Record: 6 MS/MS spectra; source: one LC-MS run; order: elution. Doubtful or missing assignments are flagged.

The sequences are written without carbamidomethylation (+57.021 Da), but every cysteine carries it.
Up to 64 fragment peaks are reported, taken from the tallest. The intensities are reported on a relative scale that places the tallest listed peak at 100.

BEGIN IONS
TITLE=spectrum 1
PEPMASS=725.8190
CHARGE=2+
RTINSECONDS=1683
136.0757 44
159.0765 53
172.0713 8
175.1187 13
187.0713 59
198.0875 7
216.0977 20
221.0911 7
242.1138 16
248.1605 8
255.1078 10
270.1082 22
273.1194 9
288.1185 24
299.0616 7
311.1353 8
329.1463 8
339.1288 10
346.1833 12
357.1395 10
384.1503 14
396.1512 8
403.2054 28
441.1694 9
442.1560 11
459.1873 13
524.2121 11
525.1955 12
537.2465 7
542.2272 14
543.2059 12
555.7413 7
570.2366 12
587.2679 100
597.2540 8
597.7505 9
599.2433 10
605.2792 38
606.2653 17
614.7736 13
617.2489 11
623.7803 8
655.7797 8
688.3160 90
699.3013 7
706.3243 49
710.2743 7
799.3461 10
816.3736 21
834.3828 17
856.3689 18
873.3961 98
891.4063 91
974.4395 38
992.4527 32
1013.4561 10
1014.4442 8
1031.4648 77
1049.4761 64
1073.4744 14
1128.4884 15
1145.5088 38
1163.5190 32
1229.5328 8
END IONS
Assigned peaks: a2+ 159.0765; internal NG 172.0713; y1+ 175.1187; b2+ 187.0713; internal TN-H2O 198.0875; internal TN 216.0977; internal TNG-H2O 255.1078; b3-H2O+ 270.1082; internal TNG 273.1194; b3+ 288.1185; y3+ 346.1833; b4-H2O+ 384.1503; y4+ 403.2054; b5-H2O+ 441.1694; b5-NH3+ 442.1560; b5+ 459.1873; b6-NH3+ 543.2059; b7-H2O+ 599.2433; y5+ 605.2792; b7+ 617.2489; y12-H2O++ 623.7803; y6-H2O+ 688.3160; y6+ 706.3243; y7-H2O+ 816.3736; y7+ 834.3828; y8-H2O+ 873.3961; y8+ 891.4063; y9-H2O+ 974.4395; y9+ 992.4527; y10-H2O+ 1031.4648; y10+ 1049.4761; y11-H2O+ 1145.5088; y11+ 1163.5190
Leading candidate: DATNGTGQTW[Oxidation]GGNR
Conf.: 90%

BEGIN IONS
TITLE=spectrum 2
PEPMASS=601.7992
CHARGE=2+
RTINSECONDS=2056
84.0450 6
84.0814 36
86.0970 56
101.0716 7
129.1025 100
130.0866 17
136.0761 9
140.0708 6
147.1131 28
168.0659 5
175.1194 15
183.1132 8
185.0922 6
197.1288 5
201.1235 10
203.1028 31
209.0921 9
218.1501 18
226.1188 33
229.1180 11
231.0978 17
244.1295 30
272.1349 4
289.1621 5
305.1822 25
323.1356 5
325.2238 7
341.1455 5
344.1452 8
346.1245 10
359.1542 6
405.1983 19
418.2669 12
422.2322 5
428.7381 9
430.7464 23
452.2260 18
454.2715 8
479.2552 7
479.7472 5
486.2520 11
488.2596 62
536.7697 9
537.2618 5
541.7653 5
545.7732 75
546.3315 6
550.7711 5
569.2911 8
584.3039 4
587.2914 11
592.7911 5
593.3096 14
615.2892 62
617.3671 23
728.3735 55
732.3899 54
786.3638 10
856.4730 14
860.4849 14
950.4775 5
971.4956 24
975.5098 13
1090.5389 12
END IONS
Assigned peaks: Imm-E-H2O 84.0450; Imm-K-NH3 84.0814; Imm-L/I 86.0970; Imm-Y 136.0761; y1+ 175.1194; a2+ 203.1028; b2+ 231.0978; y2-NH3+ 272.1349; y2+ 289.1621; b3+ 346.1245; y6++ 428.7381; y3+ 452.2260; y7++ 486.2520; y8-H2O++ 541.7653; y8++ 550.7711; b5-H2O+ 569.2911; y4+ 615.2892; y5+ 728.3735; y6+ 856.4730; y7+ 971.4956
Leading candidate: TEDKLYYNR with an M+1 precursor
Conf.: 99%

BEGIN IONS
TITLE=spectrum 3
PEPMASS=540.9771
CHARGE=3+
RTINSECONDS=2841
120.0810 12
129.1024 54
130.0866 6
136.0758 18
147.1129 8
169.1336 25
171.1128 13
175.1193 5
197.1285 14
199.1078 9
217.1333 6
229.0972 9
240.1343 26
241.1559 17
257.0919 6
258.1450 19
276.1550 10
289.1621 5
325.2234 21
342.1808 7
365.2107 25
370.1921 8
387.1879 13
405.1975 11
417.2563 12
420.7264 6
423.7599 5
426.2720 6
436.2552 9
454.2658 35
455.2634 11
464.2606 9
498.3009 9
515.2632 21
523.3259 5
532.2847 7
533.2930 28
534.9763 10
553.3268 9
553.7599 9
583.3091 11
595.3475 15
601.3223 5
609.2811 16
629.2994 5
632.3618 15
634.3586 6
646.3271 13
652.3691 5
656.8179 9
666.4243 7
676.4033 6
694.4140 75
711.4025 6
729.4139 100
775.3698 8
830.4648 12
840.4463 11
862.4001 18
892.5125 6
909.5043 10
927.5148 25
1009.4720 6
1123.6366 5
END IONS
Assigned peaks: y1-H2O+ 129.1024; y1-NH3+ 130.0866; y1+ 147.1129; internal PV-CO 169.1336; internal PT-CO 171.1128; internal PV 197.1285; internal PT 199.1078; b2+ 241.1559; y2-H2O+ 258.1450; y2+ 276.1550; internal KPV 325.2234; y6++ 365.2107; y3-H2O+ 387.1879; y3+ 405.1975; internal TPVK 426.2720; internal VEKP 454.2658; y8++ 464.2606; internal PTPVK 523.3259; y4+ 533.2930; prec-H2O+++ 534.9763; internal PVKEE 583.3091; b5+ 595.3475; y5+ 632.3618; internal PTPVKE 652.3691; b6-H2O+ 676.4033; b6+ 694.4140; y6-H2O+ 711.4025; y6+ 729.4139; y7+ 830.4648; b8+ 892.5125; y8-H2O+ 909.5043; y8+ 927.5148; y10+ 1123.6366
Leading candidate: [Formyl]-IVEKPVPTPVKEEK
Conf.: 85%

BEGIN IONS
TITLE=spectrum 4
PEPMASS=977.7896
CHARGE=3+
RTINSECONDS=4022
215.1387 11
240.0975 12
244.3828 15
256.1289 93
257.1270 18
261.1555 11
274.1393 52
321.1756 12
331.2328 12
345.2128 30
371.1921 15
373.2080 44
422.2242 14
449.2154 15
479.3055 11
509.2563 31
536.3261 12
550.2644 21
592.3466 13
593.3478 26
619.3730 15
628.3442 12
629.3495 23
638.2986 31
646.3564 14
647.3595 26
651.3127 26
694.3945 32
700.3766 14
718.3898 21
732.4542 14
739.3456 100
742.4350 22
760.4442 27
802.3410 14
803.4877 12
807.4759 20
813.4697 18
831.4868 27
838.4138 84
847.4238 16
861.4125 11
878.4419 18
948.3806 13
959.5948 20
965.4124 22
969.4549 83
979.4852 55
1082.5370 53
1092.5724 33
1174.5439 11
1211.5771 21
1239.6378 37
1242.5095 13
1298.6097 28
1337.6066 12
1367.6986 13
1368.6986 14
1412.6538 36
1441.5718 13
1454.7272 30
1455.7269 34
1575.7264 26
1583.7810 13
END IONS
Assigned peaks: b3-H2O+ 256.1289; b3+ 274.1393; y3+ 321.1756; a4+ 345.2128; b4+ 373.2080; y4+ 422.2242; y5+ 509.2563; y6+ 638.2986; y7+ 739.3456; y8+ 838.4138; y9+ 969.4549; y10+ 1082.5370; y11+ 1211.5771; y12+ 1298.6097; y13+ 1412.6538; y14+ 1575.7264
Leading candidate: TTAVP[Oxidation]TFNNNNYYNSELMVTESTSSK with an M+3 precursor
Conf.: 90%

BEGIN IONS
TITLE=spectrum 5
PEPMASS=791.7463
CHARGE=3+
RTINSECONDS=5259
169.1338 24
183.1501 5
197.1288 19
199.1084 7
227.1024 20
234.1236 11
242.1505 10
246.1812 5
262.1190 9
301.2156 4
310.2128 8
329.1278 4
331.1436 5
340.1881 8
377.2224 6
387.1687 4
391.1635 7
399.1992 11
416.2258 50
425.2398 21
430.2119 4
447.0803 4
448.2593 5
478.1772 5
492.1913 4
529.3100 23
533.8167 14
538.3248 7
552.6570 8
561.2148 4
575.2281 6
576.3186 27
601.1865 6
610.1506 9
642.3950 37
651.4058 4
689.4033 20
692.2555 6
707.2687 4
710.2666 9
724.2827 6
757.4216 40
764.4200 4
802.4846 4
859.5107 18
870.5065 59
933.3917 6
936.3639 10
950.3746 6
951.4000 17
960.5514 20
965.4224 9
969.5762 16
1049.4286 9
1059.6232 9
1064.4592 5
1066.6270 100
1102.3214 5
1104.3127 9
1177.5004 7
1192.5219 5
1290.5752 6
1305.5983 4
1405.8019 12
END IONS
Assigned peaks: internal PV-CO 169.1338; internal PV 197.1288; internal PE-CO 199.1084; internal PE 227.1024; b2+ 242.1505; internal IPV 310.2128; internal PEI 340.1881; y4-NH3+ 399.1992; y4+ 416.2258; internal PVID 425.2398; internal PGCY 478.1772; y5+ 529.3100; y10++ 533.8167; internal PVIDL 538.3248; y6+ 642.3950; internal PVIDLL 651.4058; y7+ 757.4216; y8+ 870.5065; b8-NH3+ 950.3746; y9+ 969.5762; b9+ 1064.4592; y10+ 1066.6270; y13+ 1405.8019
Leading candidate: LQPGCYTM[Oxidation]PEIPVIDLLPGSR with an M+1 precursor
Conf.: 65%
Next best: LQP[Oxidation]GCYTMPEIPVIDLLPGSR with an M+1 precursor (20%)

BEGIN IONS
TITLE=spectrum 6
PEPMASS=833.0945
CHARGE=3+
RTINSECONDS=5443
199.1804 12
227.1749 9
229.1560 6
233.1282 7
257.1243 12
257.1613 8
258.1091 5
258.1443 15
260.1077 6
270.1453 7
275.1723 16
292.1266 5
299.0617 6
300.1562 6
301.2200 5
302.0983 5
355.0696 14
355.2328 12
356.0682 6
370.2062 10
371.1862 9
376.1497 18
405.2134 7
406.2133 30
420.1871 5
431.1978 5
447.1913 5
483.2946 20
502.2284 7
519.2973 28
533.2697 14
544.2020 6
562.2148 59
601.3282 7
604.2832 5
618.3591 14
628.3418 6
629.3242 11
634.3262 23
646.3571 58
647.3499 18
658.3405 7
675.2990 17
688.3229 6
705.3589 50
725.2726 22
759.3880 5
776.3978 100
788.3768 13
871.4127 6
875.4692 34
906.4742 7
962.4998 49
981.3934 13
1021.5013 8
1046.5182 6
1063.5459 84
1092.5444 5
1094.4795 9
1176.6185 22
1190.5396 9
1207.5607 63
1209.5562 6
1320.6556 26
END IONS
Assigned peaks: a2+ 199.1804; b2+ 227.1749; internal QQ 257.1243; y2-H2O+ 257.1613; internal AAD 258.1091; y2-NH3+ 258.1443; internal MQ 260.1077; y2+ 275.1723; internal ADI 300.1562; internal DAD 302.0983; b3+ 355.2328; internal LQQ 370.2062; internal PYD 376.1497; y3+ 406.2133; internal QQY 420.1871; internal ADLM 431.1978; internal PYDA 447.1913; b4+ 483.2946; y4+ 519.2973; internal LQQY 533.2697; internal PYDAD 562.2148; a5+ 618.3591; b5-H2O+ 628.3418; b5-NH3+ 629.3242; y5+ 634.3262; b5+ 646.3571; internal PYDADI 675.2990; y6+ 705.3589; y7+ 776.3978; y8+ 875.4692; b7+ 906.4742; y9+ 962.4998; b8+ 1021.5013; y10-NH3+ 1046.5182; y10+ 1063.5459; b9+ 1092.5444; y11+ 1176.6185; b10-NH3+ 1190.5396; b10+ 1207.5607; b11+ 1320.6556
Leading candidate: ILQQYPYDADIITSVAADLMQK with an M+1 precursor
Conf.: 99%

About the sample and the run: Sample organism: Segatella baroniae B14. Recorded for this sample: strain: B14; material: cells; medium: M2-B. Cleavage enzyme: trypsin. Fragmentation was carried out by HCD, with Q Exactive HF as the instrument.